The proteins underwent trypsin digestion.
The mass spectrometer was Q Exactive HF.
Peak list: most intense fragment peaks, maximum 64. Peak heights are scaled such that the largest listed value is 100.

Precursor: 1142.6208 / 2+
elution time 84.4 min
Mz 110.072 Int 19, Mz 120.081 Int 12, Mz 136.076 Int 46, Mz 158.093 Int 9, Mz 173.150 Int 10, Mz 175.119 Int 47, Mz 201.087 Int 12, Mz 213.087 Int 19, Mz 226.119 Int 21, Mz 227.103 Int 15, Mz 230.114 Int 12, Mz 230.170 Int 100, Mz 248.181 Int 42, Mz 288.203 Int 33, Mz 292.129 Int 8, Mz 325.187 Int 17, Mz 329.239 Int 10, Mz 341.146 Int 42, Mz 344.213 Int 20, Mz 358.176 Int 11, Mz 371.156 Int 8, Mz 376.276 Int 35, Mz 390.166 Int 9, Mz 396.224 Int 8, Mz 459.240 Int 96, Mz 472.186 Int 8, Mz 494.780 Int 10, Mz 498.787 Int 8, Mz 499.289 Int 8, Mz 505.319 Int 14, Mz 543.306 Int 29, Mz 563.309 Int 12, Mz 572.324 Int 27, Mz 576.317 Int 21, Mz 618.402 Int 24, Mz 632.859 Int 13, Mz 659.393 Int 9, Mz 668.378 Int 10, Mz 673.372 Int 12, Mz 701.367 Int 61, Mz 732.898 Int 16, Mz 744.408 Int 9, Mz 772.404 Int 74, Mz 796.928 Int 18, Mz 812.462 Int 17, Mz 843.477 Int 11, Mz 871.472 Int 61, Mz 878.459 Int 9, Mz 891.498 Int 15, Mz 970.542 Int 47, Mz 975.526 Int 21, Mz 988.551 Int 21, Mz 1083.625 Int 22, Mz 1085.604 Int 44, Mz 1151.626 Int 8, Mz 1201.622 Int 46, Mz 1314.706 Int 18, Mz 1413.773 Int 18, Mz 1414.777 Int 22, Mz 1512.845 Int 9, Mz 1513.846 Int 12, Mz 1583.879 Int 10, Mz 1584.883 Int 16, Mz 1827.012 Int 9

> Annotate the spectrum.
175.119  y1+
288.203  y2+
812.462  y7+
975.526  y8+
1201.622  y10+
1314.706  y11+
1413.773  y12+
1512.845  y13+
1583.879  y14+
344.213  b1+
459.240  b2+
572.324  b3+
701.367  b4+
772.404  b5+
871.472  b6+
970.542  b7+
1083.625  b8+
158.093  y1-NH3+
673.372  a4+
744.408  a5+
843.477  a6+
201.087  int. EA
226.119  int. PQ
227.103  int. PE
325.187  int. PQV
390.166  int. PEY
396.224  int. PQVA
136.076  immonium Y
230.170  whole tag
1414.777  y12+ isotope
1513.846  y13+ isotope
1584.883  y14+ isotope

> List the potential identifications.
(tmt)-NDLEAVVLPEYPQVAELR [very high]

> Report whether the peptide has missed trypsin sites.
The peptide contains none.

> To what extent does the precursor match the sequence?
Calculated m/z: 1142.6230; error: -1.9 ppm.

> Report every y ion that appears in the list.
y1, y2, y7, y8, y10, y11, y12, y13 and y14.